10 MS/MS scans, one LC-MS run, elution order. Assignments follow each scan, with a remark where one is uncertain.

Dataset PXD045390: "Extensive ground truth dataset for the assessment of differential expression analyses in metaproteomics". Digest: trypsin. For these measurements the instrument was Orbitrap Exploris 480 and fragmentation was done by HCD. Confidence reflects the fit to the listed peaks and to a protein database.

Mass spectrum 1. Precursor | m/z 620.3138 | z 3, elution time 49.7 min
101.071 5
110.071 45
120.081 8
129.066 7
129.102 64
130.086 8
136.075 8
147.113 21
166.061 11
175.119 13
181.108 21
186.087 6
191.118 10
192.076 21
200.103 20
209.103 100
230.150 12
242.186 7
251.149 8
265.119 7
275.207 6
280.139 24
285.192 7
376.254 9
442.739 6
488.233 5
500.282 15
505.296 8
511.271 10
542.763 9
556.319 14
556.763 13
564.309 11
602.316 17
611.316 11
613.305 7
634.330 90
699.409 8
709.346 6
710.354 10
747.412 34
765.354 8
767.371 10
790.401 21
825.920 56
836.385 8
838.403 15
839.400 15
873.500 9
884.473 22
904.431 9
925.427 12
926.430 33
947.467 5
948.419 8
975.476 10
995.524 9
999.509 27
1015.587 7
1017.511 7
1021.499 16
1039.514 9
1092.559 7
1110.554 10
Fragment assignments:
- y1+, 175.119
- y6+, 634.330
- y7+, 747.412
- y8+, 884.473
- y8++, 442.739
- y9++, 511.271
- y10+, 1092.559
- y15++, 790.401
- y16++, 825.920
- b2+, 209.103
- b3+, 280.139
- b8+, 767.371
- b9+, 838.403
- b10++, 488.233
- b11++, 556.763
- b12++, 613.305
- a2+, 181.108
- internal AG-CO, 101.071
- internal AG, 129.066
- internal HL, 251.149
- imm. H, 110.071
- imm. Y, 136.075
- b9+ M+1, 839.400
Peptide: AHASTEGLAHHLPAYAGR
Confidence: fairly confident
Modified residues: none
Explained intensity: 52%
Cleavages seen: 8 of 17
Order taken from the database: A1-H2, S4-L8, P13-G17

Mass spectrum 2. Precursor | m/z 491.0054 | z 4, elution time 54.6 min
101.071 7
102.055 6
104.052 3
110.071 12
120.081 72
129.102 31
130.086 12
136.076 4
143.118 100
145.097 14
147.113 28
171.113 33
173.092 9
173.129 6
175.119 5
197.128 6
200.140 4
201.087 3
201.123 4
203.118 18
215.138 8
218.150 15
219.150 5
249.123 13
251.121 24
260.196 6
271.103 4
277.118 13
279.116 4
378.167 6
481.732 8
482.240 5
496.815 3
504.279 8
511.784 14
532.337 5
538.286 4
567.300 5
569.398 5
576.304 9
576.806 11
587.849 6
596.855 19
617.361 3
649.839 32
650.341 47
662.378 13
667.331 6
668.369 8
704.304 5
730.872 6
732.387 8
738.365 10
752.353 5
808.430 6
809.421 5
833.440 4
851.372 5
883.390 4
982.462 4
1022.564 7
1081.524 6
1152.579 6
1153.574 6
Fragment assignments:
- y1+, 147.113
- y2+, 218.150
- y13++, 730.872
- b2+, 173.092
- y1-H2O+, 129.102
- y1-NH3+, 130.086
- y2-H2O+, 200.140
- y2-NH3+, 201.123
- a2+, 145.097
- imm. Q, 101.071
- imm. E, 102.055
- imm. H, 110.071
- imm. F, 120.081
- y2+ M+1, 219.150
Peptide: TAQSLGIEHIHSFGQHAK
Confidence: tentative

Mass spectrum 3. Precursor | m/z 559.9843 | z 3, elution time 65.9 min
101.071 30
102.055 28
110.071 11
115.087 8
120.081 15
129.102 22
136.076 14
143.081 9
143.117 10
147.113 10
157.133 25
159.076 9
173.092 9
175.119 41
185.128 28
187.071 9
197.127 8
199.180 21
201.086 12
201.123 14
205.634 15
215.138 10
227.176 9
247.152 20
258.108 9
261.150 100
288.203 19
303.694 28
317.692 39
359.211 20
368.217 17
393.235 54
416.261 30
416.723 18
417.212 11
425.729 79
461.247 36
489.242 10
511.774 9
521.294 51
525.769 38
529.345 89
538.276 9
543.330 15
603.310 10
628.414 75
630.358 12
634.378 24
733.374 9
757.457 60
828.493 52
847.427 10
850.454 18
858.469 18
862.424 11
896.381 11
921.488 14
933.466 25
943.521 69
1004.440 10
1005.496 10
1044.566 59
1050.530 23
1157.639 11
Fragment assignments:
- y1+, 175.119
- y2+, 288.203
- y3+, 416.261
- y4+, 529.345
- y5+, 628.414
- y6+, 757.457
- y7+, 828.493
- y8+, 943.521
- y9+, 1044.566
- b3+, 393.235
- b4+, 521.294
- b4++, 261.150
- b5+, 634.378
- b5++, 317.692
- b6++, 368.217
- b7+, 850.454
- b7++, 425.729
- b8+, 921.488
- b8++, 461.247
- b9+, 1050.530
- b9++, 525.769
- b2-NH3++, 120.081
- b6-H2O++, 359.211
- b7-H2O++, 416.723
- b7-NH3++, 417.212
- internal DA-CO, 159.076
- internal AE-CO, 173.092
- internal DA, 187.071
- internal LT-H2O, 197.127
- internal AE, 201.086
- internal LT, 215.138
- imm. Q, 101.071
- imm. E, 102.055
- imm. H, 110.071
Peptide: RVHQLTDAEVLQIR
Confidence: confident
Modified residues: none
Explained intensity: 74%
Cleavages seen: 11 of 13
Order taken from the database: R1-H3

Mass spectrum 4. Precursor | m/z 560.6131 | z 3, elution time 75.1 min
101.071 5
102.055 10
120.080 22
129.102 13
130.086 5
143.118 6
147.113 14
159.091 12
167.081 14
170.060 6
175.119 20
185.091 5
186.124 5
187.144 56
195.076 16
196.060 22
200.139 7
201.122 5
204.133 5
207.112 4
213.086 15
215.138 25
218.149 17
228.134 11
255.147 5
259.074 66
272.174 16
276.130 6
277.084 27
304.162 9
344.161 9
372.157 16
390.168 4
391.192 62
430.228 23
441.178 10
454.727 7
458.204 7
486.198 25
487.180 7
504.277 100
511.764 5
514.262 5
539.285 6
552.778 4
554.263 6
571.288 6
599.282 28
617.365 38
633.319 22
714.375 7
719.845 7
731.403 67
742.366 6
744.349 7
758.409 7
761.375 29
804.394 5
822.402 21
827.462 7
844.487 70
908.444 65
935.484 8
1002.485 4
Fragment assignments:
- y1+, 147.113
- y2+, 218.149
- y4+, 430.228
- y13++, 719.845
- y1-H2O+, 129.102
- y1-NH3+, 130.086
- y2-H2O+, 200.139
- y2-NH3+, 201.122
- a2+, 101.071
- precursor-CH4SO+++, 539.285
- imm. F, 120.080
Peptide: AGISFGKDDM[Oxidation]VIPDAK
Confidence: fairly confident
Modified residues: oxidation on M10
Explained intensity: 11%
Cleavages seen: 4 of 15
Order taken from the database: A1-I3, S4-I12, P13-D14

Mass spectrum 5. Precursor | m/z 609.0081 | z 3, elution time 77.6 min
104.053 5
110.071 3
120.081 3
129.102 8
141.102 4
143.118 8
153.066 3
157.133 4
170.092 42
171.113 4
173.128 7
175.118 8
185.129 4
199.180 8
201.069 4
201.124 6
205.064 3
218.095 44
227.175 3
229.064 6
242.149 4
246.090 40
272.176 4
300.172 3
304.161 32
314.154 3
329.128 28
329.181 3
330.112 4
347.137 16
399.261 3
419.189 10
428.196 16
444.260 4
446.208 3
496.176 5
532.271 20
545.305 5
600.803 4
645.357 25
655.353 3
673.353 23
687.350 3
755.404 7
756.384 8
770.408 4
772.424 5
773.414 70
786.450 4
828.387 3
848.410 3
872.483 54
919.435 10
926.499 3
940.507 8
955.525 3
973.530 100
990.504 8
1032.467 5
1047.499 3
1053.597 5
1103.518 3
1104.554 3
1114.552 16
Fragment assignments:
- y6+, 673.353
- y7+, 772.424
- b8+, 770.408
- b10+, 940.507
- b11+, 1053.597
- y1-H2O+, 129.102
- y2-NH3+, 201.124
- y7-NH3+, 755.404
- b3-H2O++, 120.081
Peptide: KAGADVLDLGIVPDDKAK
Confidence: tentative
Probably mixed in: NMTVQILDER (2+, m/z 609.81): y1+ 175.118, b2+ 246.090, y2+ 304.161, b3+ 347.137, y3+ 419.189, b4+ 446.208, y4+ 532.271, y5+ 645.357, b6+ 687.350, y6+ 773.414, y7+ 872.483, y8+ 973.530

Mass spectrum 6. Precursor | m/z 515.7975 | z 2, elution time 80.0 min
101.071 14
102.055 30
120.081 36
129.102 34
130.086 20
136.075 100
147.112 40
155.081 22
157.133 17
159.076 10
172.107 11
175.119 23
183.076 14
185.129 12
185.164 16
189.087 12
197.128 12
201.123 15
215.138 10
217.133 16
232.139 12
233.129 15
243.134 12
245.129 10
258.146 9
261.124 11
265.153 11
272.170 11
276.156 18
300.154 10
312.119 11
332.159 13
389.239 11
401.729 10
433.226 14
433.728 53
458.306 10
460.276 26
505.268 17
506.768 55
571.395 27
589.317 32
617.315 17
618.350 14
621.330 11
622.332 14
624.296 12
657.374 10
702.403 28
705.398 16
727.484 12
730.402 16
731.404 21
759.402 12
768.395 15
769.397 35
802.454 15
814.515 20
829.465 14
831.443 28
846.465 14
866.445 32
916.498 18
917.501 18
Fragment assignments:
- y1+, 175.119
- y4+, 458.306
- y5+, 571.395
- y7+, 727.484
- y8+, 814.515
- a2+, 189.087
Peptide: DTSGVLVIAR
Confidence: fairly confident
Other candidates: IADLLGVSSR, doubtful
Modified residues: none
Explained intensity: 8%
Cleavages seen: 5 of 9
Order taken from the database: D1-T2, G4-V5, V7-A9

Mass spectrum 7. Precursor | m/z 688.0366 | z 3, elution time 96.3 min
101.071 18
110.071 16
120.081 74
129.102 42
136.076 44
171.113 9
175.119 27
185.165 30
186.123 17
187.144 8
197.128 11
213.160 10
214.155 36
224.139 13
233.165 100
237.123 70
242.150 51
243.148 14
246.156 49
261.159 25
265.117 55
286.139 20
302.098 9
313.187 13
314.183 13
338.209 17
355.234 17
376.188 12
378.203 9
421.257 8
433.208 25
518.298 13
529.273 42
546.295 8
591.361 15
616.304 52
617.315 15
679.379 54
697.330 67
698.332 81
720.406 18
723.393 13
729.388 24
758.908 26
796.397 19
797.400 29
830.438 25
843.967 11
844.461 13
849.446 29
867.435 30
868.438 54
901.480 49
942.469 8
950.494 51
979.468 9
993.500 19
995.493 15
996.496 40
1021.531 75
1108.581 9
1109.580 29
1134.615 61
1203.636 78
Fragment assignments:
- y1+, 175.119
- y2+, 246.156
- y5+, 529.273
- y6+, 616.304
- y7+, 729.388
- y8+, 830.438
- y9+, 993.500
- y11+, 1203.636
- y14++, 723.393
- y15++, 758.908
- y17++, 843.967
- y18++, 901.480
- b2+, 261.159
- b3+, 376.188
- b4+, 433.208
- b5+, 546.295
- b2-H2O+, 243.148
- a2+, 233.165
- a5+, 518.298
- internal IDG, 286.139
- internal AGGK, 314.183
- internal IYT, 378.203
- imm. F, 120.081
- imm. Y, 136.076
- y17++ M+1, 844.461
Peptide: FIDGLAGGKPIYTLSPADAR
Confidence: confident
Modified residues: none
Explained intensity: 40%
Cleavages seen: 13 of 19
Order taken from the database: F1-I2, G7-K9, P10-I11, P16-D18
Probably mixed in: QLIATEEGLFVR (2+, m/z 688.38): b2+ 242.150, b3+ 355.234, y3+ 421.257, y5+ 591.361, y6+ 720.406, y7+ 849.446, y8+ 950.494, y9+ 1021.531, y10+ 1134.615

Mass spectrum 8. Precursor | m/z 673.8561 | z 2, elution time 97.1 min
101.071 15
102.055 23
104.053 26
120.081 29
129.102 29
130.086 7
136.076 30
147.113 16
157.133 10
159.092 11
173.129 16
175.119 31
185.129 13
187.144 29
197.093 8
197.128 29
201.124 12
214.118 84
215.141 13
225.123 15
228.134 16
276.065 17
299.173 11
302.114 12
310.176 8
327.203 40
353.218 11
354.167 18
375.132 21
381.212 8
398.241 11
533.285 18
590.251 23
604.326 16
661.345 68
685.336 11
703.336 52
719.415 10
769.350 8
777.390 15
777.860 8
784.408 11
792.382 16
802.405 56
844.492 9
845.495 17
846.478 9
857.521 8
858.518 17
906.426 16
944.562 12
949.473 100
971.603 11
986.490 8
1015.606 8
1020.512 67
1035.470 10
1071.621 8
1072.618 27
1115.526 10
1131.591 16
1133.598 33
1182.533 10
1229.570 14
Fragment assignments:
- y1+, 175.119
- y5+, 590.251
- y6+, 703.336
- y7+, 802.405
- y8+, 949.473
- y9+, 1020.512
- y10+, 1133.598
- b2+, 214.118
- b3+, 327.203
- b4+, 398.241
- b2-NH3+, 197.093
- b3-NH3+, 310.176
- b4-NH3+, 381.212
- internal LA-CO, 157.133
- internal LA, 185.129
- internal NL, 228.134
- internal NLA, 299.173
- imm. E, 102.055
- imm. F, 120.081
Peptide: VNLAFVINEGDR
Confidence: confident
Modified residues: none
Explained intensity: 47%
Cleavages seen: 7 of 11
Order taken from the database: V1-N2, N8-D11

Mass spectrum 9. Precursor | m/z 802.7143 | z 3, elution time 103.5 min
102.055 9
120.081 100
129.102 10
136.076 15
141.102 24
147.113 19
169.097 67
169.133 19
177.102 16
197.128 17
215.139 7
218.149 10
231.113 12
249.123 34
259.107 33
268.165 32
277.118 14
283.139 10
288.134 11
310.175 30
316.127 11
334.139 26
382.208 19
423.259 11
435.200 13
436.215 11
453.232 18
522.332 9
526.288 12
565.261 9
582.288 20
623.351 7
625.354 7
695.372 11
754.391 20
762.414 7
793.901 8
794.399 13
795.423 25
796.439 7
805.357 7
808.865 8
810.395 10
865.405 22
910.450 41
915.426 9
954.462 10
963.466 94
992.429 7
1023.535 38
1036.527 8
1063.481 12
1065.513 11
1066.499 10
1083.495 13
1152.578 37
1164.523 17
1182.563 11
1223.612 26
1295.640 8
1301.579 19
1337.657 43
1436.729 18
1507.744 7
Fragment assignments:
- y1+, 147.113
- y2+, 218.149
- y8+, 992.429
- y9+, 1063.481
- y10+, 1164.523
- y11+, 1301.579
- y14++, 808.865
- y15++, 865.405
- y17++, 963.466
- y19++, 1065.513
- b2+, 277.118
- b3+, 334.139
- y1-H2O+, 129.102
- y17-H2O++, 954.462
- b2-H2O+, 259.107
- b3-H2O+, 316.127
- a1+, 102.055
- a2+, 249.123
- internal PVLTD, 526.288
- internal PVLTDV, 625.354
- imm. F, 120.081
Peptide: EFGFPVLTDVHTAEQC[Carbamidomethyl]EEVAK
Confidence: confident
Modified residues: carbamidomethylation on C16
Explained intensity: 39%
Cleavages seen: 11 of 20
Protein match: 2-dehydro-3-deoxyphosphooctonate aldolase (kdsA, Q1MH37)
Order taken from the database: E1-F2, P5-V6, T8-V10, E14-V19

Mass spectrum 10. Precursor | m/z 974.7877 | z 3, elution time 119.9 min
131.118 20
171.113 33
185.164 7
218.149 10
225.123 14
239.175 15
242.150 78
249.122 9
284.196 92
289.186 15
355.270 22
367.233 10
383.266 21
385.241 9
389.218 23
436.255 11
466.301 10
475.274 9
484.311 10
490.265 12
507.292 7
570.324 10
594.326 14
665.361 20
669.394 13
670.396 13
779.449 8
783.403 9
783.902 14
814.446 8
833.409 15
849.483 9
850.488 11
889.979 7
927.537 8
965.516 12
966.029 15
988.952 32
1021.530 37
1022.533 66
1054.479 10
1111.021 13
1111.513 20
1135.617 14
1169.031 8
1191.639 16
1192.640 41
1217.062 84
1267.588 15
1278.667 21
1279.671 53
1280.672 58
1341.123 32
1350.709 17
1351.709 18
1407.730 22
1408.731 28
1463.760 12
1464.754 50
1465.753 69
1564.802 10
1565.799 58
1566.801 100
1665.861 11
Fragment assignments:
- y4+, 475.274
- y18++, 988.952
- y19++, 1054.479
- y20++, 1111.021
- y22++, 1217.062
- y23++, 1267.588
- y24++, 1341.123
- b2+, 242.150
- b3+, 389.218
- b4+, 490.265
- b2-NH3+, 225.123
Peptide: IQFTPDLMPSDILGSEVMDQDDSGRR
Confidence: fairly confident
Modified residues: none
Explained intensity: 21%
Cleavages seen: 7 of 25
Order taken from the database: I1-Q2, P5-D6, P9-D22, S23-R26
Probably mixed in: VALVTGGASGIGDAIASAFAAK (2+, m/z 974.03): b2+ 171.113, y2+ 218.149, b3+ 284.196, y3+ 289.186, b4+ 383.266, y4+ 436.255, b5+ 484.311, y5+ 507.292, y6+ 594.326, y7+ 665.361, b8+ 669.394, y9+ 849.483, y11+ 1021.530, y13+ 1191.639, y14+ 1278.667, y17+ 1463.760, y18+ 1564.802